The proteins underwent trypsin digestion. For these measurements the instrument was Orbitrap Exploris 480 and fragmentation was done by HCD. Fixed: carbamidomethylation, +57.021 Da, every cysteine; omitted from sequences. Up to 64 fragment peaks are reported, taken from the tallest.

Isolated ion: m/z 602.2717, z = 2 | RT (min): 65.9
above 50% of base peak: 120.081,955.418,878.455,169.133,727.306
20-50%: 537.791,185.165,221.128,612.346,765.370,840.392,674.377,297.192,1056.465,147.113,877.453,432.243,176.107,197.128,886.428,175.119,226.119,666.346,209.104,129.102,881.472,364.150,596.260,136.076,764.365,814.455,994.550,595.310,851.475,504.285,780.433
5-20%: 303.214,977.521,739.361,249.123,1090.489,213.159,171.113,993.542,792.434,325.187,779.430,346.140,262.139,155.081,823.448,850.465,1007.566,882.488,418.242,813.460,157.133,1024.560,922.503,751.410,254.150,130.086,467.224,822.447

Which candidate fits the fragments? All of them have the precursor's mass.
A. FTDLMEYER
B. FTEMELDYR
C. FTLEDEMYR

Answer: A
Matched ions (b and y): 8 for A, 4 for B and 4 for C.

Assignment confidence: 0.99
Annotation: 175.119 is y1+ | 467.224 is y3+ | 727.306 is y5+ | 840.392 is y6+ | 955.418 is y7+ | 1056.465 is y8+ | 249.123 is b2+ | 364.150 is b3+ | 346.140 is b3-H2O+ | 221.128 is a2+ | 120.081 is immonium F | 136.076 is immonium Y
Probably co-isolated: RIVNEPTAAALAYGLDK/3 at m/z 601.33, with 147.113 is y1+ | 262.139 is y2+ | 432.243 is y4+ | 595.310 is y5+ | 612.346 is b5+ | 666.346 is y6+ | 779.430 is y7+ | 850.465 is y8+